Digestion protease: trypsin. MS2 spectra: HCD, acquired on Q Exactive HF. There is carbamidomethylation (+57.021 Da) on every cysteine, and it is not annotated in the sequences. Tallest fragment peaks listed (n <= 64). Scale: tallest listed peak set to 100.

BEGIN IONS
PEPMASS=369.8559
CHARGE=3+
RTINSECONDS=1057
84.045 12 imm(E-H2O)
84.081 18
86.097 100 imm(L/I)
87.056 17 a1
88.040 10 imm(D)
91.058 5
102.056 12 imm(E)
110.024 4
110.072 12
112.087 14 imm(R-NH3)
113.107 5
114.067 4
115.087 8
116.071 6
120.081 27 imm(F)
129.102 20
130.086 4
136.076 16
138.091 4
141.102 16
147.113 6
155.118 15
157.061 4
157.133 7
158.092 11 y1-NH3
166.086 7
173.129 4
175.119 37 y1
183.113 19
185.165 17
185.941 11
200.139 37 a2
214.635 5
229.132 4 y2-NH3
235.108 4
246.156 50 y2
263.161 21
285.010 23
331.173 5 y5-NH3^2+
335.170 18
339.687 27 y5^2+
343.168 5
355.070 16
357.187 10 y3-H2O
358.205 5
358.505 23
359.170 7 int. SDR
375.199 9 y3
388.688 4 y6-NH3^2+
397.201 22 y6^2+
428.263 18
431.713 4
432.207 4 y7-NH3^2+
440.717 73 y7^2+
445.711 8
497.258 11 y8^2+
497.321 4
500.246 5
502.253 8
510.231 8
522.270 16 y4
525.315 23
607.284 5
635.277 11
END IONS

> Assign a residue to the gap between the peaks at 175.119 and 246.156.
They sit 71.037 apart, and that matches alanine (A) (residue mass 71.037).

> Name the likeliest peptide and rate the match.
#1 NLSDRFEAR | high

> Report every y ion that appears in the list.
y1, y2, y3, y4, y5, y6, y7 and y8.

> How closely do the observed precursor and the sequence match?
The deviation from the calculated m/z of 369.8562 is -0.9 ppm.

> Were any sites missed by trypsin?
The number of missed sites is 1: after R5.